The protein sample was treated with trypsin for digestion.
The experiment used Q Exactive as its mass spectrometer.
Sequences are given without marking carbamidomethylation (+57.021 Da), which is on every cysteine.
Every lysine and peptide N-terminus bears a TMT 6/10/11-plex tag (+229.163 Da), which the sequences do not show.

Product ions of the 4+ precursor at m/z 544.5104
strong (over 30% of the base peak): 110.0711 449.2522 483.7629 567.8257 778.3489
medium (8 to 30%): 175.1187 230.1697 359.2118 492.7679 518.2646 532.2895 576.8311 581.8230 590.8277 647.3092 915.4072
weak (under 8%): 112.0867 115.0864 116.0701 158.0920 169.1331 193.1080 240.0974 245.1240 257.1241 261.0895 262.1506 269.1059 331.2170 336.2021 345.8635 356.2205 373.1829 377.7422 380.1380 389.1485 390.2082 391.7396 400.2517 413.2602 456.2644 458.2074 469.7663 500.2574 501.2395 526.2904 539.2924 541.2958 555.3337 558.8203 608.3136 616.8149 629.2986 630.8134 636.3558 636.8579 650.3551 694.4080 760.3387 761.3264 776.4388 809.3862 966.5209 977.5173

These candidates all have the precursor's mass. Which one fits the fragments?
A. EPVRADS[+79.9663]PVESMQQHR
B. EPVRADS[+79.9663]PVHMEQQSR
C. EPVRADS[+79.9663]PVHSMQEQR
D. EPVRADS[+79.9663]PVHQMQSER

B fits best. Totals of matched b and y ions: 10 for A, 15 for B, 11 for C and 11 for D.

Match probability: 99%
Fragment matches: imm. H at 110.0711, b7-H3PO4²⁺ at 483.7629, y6 at 778.3489, b6²⁺ at 449.2522, y5 at 647.3092, b1 at 359.2118, b8-H3PO4²⁺ at 532.2895, y4 at 518.2646, y1 at 175.1187, b9-H3PO4²⁺ at 581.8230, y7 at 915.4072, tag ion at 230.1697, a1 at 331.2170, b4²⁺ at 356.2205, b2 at 456.2644, y7²⁺ at 458.2074, y1-NH3 at 158.0920, y5-H2O at 629.2986, imm. R-NH3 at 112.0867, y4-NH3 at 501.2395, b3 at 555.3337, y3 at 390.2082, y2-NH3 at 245.1240, internal HM at 269.1059, b4-NH3 at 694.4080, b9²⁺ at 630.8134, y4-H2O at 500.2574, y2 at 262.1506, internal PVRAD at 539.2924, y6-NH3 at 761.3264, y3-NH3 at 373.1829, internal MEQ at 389.1485, b7-H3PO4 at 966.5209, b10-H3PO4²⁺ at 650.3551, y6-H2O at 760.3387, internal QQ at 257.1241, internal ME at 261.0895, b5²⁺ at 391.7396